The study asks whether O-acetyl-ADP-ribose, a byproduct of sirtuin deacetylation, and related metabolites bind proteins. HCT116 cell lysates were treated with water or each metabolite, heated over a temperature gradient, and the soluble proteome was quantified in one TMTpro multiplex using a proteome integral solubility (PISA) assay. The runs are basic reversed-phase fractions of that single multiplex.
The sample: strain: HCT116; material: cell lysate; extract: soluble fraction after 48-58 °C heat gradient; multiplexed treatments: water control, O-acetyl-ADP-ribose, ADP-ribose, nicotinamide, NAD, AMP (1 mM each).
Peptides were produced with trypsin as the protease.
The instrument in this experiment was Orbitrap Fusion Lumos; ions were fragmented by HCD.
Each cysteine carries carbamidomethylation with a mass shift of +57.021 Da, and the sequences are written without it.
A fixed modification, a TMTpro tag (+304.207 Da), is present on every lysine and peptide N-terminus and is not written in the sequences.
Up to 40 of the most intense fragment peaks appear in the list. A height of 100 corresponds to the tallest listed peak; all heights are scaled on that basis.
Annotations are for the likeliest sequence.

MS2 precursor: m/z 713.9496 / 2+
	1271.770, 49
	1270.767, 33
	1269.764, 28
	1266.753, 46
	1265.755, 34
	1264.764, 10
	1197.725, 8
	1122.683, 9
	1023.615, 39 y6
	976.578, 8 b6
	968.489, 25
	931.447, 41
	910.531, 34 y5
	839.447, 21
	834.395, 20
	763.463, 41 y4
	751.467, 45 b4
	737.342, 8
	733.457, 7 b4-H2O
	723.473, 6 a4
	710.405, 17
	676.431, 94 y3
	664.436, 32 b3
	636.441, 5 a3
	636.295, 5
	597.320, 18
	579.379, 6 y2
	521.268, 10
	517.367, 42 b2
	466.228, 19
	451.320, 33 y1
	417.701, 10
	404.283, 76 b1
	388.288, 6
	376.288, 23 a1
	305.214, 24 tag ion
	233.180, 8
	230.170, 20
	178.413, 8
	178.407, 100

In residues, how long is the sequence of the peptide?
A total of 7 residues.

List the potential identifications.
1) VIFSPQK, 99%

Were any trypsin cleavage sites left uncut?
No.

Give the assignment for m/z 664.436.
m/z 664.436 represents b3, namely the first 3 residues (VIF), charge 1+.

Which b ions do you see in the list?
b1, b2, b3, b4 and b6.

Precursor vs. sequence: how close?
Error in ppm: +0.4 (calculated m/z 713.9493).